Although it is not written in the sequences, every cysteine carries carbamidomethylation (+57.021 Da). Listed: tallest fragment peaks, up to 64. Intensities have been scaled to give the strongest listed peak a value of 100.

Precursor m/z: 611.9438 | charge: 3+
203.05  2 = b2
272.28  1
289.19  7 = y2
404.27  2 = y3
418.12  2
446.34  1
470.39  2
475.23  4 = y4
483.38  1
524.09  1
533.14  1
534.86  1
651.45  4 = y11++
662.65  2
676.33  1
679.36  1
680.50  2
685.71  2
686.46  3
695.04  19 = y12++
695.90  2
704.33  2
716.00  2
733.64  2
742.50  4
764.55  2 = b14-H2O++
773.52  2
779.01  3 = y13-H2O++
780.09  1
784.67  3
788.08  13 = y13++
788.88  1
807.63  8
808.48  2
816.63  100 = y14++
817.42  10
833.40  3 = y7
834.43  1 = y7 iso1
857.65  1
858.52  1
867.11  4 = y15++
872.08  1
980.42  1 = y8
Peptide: TTGWSAHIM[Oxidation]EQTADNR (0.99)
Molecular formula: C75H116N24O28S
Calculated mass: 1832.8112 Da
Share of listed intensity explained: 72%
Backbone bonds with an ion: 10 of 15
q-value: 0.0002
Species: Bdellovibrio bacteriovorus
Measured neutral mass: 1832.810 Da
Order not fixed by the main ion series: A6-I8, E10-T12, N15-R16

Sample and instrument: Experimental condition: organism: Bdellovibrio bacteriovorus; material: cells; extract: sucrose gradient top fraction (soluble cytosolic proteins); method: LTQ Orbitrap Velos, CID, 120 min stepped gradient. enzyme=trypsin. Which fragmentation method? CID. Expect fragment mass errors of up to 0.5 m/z.